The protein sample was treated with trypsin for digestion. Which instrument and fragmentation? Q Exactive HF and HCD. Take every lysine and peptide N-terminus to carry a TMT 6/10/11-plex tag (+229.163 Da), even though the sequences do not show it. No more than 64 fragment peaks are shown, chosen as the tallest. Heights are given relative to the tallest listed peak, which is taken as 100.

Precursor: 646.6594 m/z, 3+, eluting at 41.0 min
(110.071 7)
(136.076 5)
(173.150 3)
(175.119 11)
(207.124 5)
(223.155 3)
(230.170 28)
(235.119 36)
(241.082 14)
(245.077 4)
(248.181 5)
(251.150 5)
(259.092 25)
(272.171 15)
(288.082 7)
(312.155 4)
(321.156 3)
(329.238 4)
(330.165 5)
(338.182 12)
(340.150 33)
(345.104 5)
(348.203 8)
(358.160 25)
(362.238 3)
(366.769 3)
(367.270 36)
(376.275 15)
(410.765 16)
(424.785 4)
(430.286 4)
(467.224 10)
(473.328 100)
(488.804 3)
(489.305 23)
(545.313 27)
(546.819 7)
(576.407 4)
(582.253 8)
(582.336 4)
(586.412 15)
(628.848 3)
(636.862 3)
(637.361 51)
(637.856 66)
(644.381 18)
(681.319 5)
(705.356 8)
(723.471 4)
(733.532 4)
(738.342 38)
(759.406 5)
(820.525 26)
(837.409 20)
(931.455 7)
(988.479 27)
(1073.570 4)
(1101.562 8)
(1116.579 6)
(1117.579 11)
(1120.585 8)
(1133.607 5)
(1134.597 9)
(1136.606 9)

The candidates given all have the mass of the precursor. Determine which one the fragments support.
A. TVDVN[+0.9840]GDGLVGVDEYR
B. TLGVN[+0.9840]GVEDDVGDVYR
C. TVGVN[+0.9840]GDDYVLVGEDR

It's A: TVDVN[+0.9840]GDGLVGVDEYR.

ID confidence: very high, 99%
Peak labels: 136.08 is Y immonium | 175.12 is y1 | 230.17 is tag ion | 288.08 is N[+0.9840]GD internal | 321.16 is y2-NH3 | 338.18 is y2 | 345.10 is N[+0.9840]GDG internal | 430.29 is b2 | 467.22 is y3 | 545.31 is b3 | 582.25 is y4 | 644.38 is b4 | 681.32 is y5 | 738.34 is y6 | 759.41 is b5 | 837.41 is y7 | 931.46 is b7 | 988.48 is b8 | 1073.57 is a9 | 1101.56 is b9